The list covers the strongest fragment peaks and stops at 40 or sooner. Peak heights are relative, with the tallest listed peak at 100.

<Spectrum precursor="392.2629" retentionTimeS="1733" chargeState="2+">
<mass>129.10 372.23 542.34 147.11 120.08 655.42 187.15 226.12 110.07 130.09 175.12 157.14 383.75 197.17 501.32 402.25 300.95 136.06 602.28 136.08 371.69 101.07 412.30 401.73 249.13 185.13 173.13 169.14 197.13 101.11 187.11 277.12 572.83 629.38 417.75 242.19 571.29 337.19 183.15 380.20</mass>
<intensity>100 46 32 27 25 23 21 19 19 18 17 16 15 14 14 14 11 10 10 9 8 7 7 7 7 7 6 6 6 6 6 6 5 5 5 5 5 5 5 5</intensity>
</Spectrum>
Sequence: KIGLPQK (99%)
Precursor mass error: +12.5 ppm
Explained intensity: 50%
Measured neutral mass: 782.511 Da
Order taken from the database: G3-L4, P5-Q6
Interpreted peaks: 101.07 = Q immonium, 101.11 = a_1, 129.10 = y_1-H2O, 130.09 = y_1-NH3, 147.11 = y_1, 242.19 = b_2, 372.23 = y_3, 383.75 = parent-NH3²⁺, 412.30 = b_4, 542.34 = y_5, 655.42 = y_6

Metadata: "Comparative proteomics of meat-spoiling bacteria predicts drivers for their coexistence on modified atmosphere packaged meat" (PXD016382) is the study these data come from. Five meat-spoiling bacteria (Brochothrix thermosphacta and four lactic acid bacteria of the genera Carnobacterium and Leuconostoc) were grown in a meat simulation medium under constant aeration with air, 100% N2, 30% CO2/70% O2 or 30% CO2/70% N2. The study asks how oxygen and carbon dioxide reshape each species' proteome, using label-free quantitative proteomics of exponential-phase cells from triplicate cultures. Sample details: material: bacterial cells; medium: meat simulation medium; time: exponential growth phase. Protease: trypsin. The peptide ions were fragmented by HCD; the mass spectrometer was Q Exactive HF-X.